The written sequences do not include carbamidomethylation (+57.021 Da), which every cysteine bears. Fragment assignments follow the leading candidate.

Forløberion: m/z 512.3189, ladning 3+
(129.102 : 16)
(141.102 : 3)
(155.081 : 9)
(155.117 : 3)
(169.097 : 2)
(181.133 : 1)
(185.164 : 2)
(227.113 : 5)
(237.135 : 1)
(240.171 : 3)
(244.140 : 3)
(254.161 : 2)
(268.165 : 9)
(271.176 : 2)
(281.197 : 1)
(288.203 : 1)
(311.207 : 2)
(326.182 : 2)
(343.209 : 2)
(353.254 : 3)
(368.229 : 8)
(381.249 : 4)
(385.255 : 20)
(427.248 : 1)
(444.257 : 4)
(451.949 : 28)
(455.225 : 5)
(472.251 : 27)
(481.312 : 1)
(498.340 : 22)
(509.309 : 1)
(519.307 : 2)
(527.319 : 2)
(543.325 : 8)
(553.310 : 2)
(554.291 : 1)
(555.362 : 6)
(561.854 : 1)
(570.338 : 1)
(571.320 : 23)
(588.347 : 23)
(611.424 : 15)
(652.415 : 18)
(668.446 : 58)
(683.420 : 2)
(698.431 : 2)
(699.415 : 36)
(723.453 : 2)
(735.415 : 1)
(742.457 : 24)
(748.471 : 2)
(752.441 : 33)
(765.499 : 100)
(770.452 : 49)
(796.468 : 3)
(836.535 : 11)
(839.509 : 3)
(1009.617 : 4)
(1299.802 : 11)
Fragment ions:
- 288.203: y2
- 385.255: y3
- 498.340: y4
- 611.424: y5
- 668.446: y6
- 765.499: y7
- 836.535: y8
- 244.140: b2
- 343.209: b3
- 472.251: b4
- 571.320: b5
- 699.415: b6
- 770.452: b7
- 519.307: b10^2
- 271.176: y2-NH3
- 368.229: y3-NH3
- 481.312: y4-NH3
- 748.471: y7-NH3
- 227.113: b2-NH3
- 326.182: b3-NH3
- 455.225: b4-NH3
- 553.310: b5-H2O
- 554.291: b5-NH3
- 752.441: b7-H2O
- 444.257: a4
- 543.325: a5
- 742.457: a7
- 141.102: internal AP-CO
- 155.081: internal PG
- 169.097: internal AP
- 254.161: internal PR
- 268.165: internal PGI
- 381.249: internal PGII
Match: SRVEVKAPGIIPRL (99%)
Elemental formula: C69H123N21O18
Theoretical neutral mass: 1533.9355 Da
Precursor mass error: -0.4 ppm
Share of listed intensity explained: 78%
Backbone bonds with an ion: 11 of 13
Protein match: ATP synthase subunit alpha, mitochondrial (atp-1, Q9XXK1)
Organism: Caenorhabditis elegans
Neutral mass: 1533.935 Da

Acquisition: The material is from Caenorhabditis elegans. The proteins underwent chymotrypsin digestion.